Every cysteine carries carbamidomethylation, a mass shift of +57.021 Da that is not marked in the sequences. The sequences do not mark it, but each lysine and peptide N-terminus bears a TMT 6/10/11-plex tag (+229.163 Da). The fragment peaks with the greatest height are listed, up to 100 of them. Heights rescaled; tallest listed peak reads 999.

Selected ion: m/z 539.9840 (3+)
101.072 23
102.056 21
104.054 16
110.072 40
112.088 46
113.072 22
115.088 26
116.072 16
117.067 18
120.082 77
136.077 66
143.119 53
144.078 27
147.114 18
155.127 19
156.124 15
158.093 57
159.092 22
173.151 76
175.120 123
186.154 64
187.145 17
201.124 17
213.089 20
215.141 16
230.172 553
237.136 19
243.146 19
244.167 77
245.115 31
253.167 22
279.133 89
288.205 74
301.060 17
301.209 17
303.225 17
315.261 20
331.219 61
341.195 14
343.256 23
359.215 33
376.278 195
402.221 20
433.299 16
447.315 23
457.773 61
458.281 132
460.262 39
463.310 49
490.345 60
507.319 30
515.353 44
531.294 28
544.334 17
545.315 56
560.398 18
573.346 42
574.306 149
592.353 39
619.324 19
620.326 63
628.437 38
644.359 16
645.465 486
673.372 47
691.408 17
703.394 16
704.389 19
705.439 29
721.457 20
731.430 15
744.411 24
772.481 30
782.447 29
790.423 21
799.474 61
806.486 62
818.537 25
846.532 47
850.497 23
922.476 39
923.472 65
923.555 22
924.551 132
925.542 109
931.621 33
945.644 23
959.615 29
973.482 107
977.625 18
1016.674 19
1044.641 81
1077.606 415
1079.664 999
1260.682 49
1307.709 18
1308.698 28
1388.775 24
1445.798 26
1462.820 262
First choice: TQDVANDIRK (0.98)
Modified residues: only the fixed ones; Molecular formula: C63[13C]8H122N18[15N]2O22; Calculated monoisotopic mass: 1616.9252 Da; Intensity explained: 28%; Species: Cupriavidus necator; Measured neutral mass: 1616.930 Da
Annotated peaks:
mz,ion
101.072,immonium Q
112.088,immonium R-NH3
230.172,whole tag
303.225,a1
331.219,b1
376.278,y1
515.353,y2-NH3
574.306,b3
628.437,y3-NH3
645.465,y3
673.372,b4
744.411,b5
973.482,b7
1044.641,y7

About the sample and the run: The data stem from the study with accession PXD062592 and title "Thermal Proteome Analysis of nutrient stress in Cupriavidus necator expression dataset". The biological source of the sample is Cupriavidus necator H16. Conditions of this sample: strain: H16; material: cells. Enzyme used for proteolysis: trypsin. Instrument: Q Exactive. Where isotope peaks gave a fragment's charge, it was converted to its singly charged m/z.